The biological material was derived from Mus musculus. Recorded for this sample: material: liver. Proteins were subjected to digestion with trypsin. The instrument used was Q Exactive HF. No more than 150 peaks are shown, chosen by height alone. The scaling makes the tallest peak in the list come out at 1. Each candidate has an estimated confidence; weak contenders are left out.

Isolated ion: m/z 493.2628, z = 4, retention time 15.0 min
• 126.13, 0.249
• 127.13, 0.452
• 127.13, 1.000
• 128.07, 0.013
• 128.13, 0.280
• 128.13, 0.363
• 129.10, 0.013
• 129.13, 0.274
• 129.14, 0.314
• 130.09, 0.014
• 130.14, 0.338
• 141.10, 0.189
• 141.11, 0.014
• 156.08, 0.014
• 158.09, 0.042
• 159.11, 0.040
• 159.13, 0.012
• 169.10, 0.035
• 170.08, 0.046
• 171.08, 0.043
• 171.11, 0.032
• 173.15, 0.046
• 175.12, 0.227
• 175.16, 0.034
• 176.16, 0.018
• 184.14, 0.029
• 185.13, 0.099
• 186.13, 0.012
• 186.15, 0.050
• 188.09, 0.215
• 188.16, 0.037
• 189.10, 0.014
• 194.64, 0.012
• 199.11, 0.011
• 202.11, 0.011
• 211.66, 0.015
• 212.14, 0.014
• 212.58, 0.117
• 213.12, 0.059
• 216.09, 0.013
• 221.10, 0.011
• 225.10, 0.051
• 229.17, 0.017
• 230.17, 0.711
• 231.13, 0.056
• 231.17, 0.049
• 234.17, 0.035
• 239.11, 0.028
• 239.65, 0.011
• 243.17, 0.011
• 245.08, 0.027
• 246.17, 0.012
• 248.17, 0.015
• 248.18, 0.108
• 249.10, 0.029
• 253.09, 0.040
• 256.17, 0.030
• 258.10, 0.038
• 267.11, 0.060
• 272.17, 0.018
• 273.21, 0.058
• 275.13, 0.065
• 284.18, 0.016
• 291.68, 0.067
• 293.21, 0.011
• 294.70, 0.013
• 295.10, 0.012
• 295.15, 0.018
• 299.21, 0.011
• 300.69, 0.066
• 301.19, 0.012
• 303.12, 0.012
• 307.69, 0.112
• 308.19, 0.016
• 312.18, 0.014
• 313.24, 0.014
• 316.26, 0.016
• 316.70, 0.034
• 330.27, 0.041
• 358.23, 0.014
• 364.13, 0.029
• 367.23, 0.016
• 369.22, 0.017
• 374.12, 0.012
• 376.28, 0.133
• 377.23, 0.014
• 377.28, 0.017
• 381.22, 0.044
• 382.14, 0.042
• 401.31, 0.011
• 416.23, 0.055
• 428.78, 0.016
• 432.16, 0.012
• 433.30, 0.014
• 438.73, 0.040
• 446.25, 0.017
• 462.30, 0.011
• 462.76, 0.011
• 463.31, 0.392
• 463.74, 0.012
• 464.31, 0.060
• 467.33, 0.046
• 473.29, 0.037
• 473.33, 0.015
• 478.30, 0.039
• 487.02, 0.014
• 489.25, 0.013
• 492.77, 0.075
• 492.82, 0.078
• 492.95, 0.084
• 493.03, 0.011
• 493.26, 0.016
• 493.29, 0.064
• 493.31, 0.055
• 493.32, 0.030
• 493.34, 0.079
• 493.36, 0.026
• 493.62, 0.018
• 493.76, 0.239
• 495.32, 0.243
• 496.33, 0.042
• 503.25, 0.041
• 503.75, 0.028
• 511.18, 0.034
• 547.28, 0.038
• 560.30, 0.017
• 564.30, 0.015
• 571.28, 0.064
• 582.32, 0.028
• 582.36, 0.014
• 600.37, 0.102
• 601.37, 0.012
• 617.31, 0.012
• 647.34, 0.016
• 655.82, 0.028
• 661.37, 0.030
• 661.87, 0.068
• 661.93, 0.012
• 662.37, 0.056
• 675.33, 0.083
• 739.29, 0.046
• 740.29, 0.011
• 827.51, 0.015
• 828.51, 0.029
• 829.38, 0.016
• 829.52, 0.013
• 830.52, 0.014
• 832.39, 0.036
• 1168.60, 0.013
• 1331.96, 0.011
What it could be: {"[+229.1629]-KHHEDEIDHHSK[+229.1629]": 0.65, "K[+229.1629]HHEDEIDHHSK[+229.1629]": 0.30}
Protein: ATPase inhibitor, mitochondrial (Atp5if1, O35143); Position in protein: 72-83
Fragment assignments (top candidate): 126.13 reporter, 127.13 reporter, 127.13 reporter, 128.13 reporter, 128.13 reporter, 129.13 reporter, 129.14 reporter, 130.14 reporter, 230.17 whole tag, 231.17 whole tag isotope, 239.65 b2-NH3 2+, 248.17 b2 2+, 291.68 y3-H2O 2+, 300.69 y3 2+, 301.19 y3 2+ isotope, 307.69 b3-H2O 2+, 308.19 b3-H2O 2+ isotope, 316.70 b3 2+, 330.27 a1, 364.13 internal HED-H2O, 369.22 y4 2+, 374.12 internal EDE, 376.28 y1, 377.28 y1 isotope, 381.22 b4 2+, 382.14 internal HED, 438.73 b5 2+, 463.31 y2, 464.31 y2 isotope, 467.33 a2, 478.30 b2-NH3, 493.26 parent 4+, 495.32 b2, 496.33 b2 isotope, 503.25 b6 2+, 503.75 b6 2+ isotope, 511.18 internal HEDE, 582.36 y3-H2O, 600.37 y3, 601.37 y3 isotope, 617.31 b8 2+